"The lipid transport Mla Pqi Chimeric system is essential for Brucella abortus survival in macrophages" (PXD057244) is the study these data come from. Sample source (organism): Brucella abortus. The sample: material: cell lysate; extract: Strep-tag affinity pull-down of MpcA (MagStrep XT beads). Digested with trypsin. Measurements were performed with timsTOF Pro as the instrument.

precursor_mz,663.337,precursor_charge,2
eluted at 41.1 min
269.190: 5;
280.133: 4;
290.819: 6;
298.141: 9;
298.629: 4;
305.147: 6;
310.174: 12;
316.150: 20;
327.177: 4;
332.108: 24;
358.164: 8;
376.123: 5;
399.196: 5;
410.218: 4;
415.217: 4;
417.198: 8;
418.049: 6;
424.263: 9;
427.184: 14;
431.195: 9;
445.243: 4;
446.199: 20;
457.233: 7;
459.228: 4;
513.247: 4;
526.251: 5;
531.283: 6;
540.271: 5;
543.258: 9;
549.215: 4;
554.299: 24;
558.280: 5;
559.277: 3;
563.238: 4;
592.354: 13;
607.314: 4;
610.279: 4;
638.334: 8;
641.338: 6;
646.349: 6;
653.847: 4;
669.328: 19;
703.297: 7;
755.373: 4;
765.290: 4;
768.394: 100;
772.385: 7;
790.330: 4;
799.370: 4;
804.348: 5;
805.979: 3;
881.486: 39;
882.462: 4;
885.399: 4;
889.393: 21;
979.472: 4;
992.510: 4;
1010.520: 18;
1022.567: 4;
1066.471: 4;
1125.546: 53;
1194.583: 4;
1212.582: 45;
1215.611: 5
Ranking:
1) ISDEIVDMIYK (confidence 99%)
Modifications: none
Molecular formula: C59H96N12O20S
Theoretical neutral mass: 1324.6585 Da
Matched intensity: 61%
Backbone bonds with an ion: 8 of 10
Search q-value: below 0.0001
Protein match: Methionine adenosyltransferase (metK, Q57AA5)
Location: 25-35
Organism: Brucella abortus
Neutral mass: 1324.659 Da
Order not shown by the fragments: M8-I9, Y10-K11
Interpreted peaks: 298.14 = b3-H2O | 310.17 = y2 | 316.15 = b3 | 332.11 = SDE internal | 358.16 = DEI internal | 427.18 = b4-H2O | 459.23 = IVDM internal | 540.27 = b5-H2O | 554.30 = y4 | 558.28 = b5 | 669.33 = y5 | 768.39 = y6 | 772.39 = b7 | 881.49 = y7 | 885.40 = b8-H2O | 992.51 = y8-H2O | 1010.52 = y8 | 1125.55 = y9 | 1194.58 = y10-H2O | 1212.58 = y10